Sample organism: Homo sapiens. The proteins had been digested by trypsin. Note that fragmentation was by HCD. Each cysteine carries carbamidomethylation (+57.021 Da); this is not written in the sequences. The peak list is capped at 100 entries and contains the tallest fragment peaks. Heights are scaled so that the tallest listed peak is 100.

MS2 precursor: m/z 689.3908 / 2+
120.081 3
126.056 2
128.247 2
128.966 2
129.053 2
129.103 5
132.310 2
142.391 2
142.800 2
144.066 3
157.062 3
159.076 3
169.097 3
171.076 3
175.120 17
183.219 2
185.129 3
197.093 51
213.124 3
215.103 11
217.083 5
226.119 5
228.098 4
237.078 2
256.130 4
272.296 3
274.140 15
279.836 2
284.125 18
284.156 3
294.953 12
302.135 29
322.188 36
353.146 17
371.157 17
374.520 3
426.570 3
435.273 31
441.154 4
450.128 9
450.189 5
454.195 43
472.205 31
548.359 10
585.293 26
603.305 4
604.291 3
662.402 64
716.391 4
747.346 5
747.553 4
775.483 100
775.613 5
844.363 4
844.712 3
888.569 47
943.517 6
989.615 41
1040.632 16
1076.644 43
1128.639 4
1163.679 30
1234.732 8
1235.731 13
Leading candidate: [+42.0106]-TASSTLLNILFR (firm, 99%)
Molecular formula: C62H104N16O19; Calculated monoisotopic mass: 1376.7664 Da; Mass error: +0.5 ppm; Bond coverage: 11 of 11; From protein: Galactosylceramide sulfotransferase (GAL3ST1, Q99999); Taxon: Homo sapiens; Measured neutral mass: 1376.767 Da
Explained peaks:
y6: 775.483
y5: 662.402
b2-H2O: 197.093
y7: 888.569
y9: 1076.644
y8: 989.615
y2: 322.188
b5-H2O: 472.205
y3: 435.273
y10: 1163.679
b3: 302.135
b6-H2O: 585.293
b3-H2O: 284.125
y1: 175.120
b4-H2O: 371.157
a3: 274.140
b2: 215.103
y4: 548.359
y11: 1234.732
b9: 943.517
b6: 603.305
b7: 716.391
b1: 144.066
F immonium: 120.081
internal-AS: 159.076